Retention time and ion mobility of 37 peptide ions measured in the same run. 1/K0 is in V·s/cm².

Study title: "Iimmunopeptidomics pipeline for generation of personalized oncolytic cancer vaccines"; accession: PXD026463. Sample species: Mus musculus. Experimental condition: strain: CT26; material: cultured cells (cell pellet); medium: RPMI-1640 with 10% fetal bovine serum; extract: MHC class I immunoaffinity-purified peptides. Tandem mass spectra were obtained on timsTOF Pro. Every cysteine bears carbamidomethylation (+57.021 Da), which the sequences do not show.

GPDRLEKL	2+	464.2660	10.4	0.823
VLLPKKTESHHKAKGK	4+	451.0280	2.4	0.825
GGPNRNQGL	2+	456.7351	9.3	0.793
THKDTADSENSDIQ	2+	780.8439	3.7	1.027
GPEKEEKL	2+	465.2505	2.3	0.822
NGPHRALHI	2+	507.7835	9.6	0.856
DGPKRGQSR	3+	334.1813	3.3	0.709
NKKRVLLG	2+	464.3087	7.5	0.839
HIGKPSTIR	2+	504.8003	3.8	0.854
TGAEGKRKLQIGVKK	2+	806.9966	9.1	1.118
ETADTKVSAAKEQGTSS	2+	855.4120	9.4	1.088
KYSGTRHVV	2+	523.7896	3.4	0.873
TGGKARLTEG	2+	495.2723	1.6	0.847
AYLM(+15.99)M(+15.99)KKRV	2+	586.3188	8.5	0.930
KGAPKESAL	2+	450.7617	7.2	0.806
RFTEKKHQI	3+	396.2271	3.3	0.758
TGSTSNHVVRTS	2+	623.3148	3.5	0.921
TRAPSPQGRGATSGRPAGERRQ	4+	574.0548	3.6	0.859
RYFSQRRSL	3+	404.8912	9.7	0.776
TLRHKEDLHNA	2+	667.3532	3.3	0.988
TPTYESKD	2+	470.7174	6.6	0.809
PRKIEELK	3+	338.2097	7.0	0.716
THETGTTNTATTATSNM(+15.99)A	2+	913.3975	9.5	1.132
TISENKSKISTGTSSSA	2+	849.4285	9.6	1.112
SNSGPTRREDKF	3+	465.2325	3.8	0.728
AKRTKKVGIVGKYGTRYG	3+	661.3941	9.5	0.974
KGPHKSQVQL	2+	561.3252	3.9	0.876
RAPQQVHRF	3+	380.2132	8.6	0.730
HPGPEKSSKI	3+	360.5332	3.4	0.708
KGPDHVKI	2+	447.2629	8.5	0.809
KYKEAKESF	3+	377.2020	5.8	0.718
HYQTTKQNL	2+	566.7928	9.1	0.901
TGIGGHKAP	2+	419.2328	4.4	0.771
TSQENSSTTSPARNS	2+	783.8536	3.4	1.028
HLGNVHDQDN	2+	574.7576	3.4	0.894
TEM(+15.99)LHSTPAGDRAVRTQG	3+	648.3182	9.6	0.927
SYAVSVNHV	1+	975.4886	10.6	1.172